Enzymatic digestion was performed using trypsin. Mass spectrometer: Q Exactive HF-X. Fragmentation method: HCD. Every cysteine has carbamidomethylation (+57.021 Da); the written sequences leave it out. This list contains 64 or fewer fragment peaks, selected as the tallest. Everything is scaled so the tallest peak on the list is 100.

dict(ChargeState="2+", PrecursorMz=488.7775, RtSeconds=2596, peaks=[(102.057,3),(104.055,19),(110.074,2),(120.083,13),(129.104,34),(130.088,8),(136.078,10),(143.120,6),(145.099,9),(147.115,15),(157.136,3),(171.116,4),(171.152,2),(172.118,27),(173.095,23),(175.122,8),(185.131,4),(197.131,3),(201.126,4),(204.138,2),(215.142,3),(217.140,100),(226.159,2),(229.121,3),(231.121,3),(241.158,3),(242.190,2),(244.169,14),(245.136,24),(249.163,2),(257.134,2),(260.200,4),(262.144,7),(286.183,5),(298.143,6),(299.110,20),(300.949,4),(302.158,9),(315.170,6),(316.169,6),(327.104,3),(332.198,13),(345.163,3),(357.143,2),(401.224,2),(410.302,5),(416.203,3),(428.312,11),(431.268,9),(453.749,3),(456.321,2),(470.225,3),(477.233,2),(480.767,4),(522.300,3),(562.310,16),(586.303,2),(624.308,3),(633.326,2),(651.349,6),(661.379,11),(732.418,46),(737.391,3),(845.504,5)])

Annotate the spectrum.
217.140 a2
732.418 y7
129.104 y1-H2O
245.136 b2
104.055 immonium M
562.310 y5
147.115 y1
332.198 y3
661.379 y6
302.158 internal AVM
431.268 y4
130.088 y1-NH3
143.120 internal AV-CO
315.170 y3-NH3
845.504 y8
185.131 internal IA
171.116 internal AV
201.126 y2-NH3
416.203 internal MVNA
157.136 internal IA-CO
345.163 internal MVN
231.121 internal VM

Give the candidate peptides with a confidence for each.
1. MIAVMVNAK - confident

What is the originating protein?
Isopentenyl-diphosphate delta-isomerase (fni, A0A291KEN9, Brochothrix thermosphacta), residues 316 to 324.

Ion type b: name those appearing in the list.
b2.